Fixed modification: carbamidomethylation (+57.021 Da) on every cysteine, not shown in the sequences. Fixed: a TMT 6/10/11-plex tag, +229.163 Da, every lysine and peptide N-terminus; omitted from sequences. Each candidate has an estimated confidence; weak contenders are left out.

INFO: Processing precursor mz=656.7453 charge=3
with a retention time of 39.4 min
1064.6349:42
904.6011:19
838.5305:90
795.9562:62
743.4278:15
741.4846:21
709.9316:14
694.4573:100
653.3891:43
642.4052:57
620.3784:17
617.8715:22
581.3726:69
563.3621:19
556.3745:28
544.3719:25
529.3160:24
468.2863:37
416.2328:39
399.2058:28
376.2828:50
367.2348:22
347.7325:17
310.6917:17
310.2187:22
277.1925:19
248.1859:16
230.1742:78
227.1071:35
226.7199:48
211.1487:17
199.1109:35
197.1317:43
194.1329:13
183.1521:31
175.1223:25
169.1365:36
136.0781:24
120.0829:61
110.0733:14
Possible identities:
1) HTLLPLPEPVIIPGSR - 99%
Modifications: only the fixed ones
Elemental formula: C89[13C]4H155N22[15N]O23
Calculated mass: 1967.1771 Da
Mass error: +18.8 ppm
Share of listed intensity explained: 64%
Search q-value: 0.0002
Fragment assignments:
* 175.12 = y1
* 416.23 = y4
* 529.32 = y5
* 642.41 = y6
* 838.53 = y8
* 1064.63 = y10
* 367.23 = b1
* 468.29 = b2
* 581.37 = b3
* 694.46 = b4
* 347.73 = b4^2
* 904.60 = b6
* 399.21 = y4-17
* 563.36 = b3-18
* 169.14 = int(PV-28)
* 183.15 = int(LP-28)
* 197.13 = int(PV)
* 199.11 = int(PE-28)
* 211.15 = int(LP)
* 227.11 = int(PE)
* 310.22 = int(PVI)
* 110.07 = H immonium
* 230.17 = whole tag

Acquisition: The sample was sourced from Arabidopsis thaliana. The sample: material: whole seedlings. Digestion: trypsin. MS2 spectra: HCD, acquired on Q Exactive.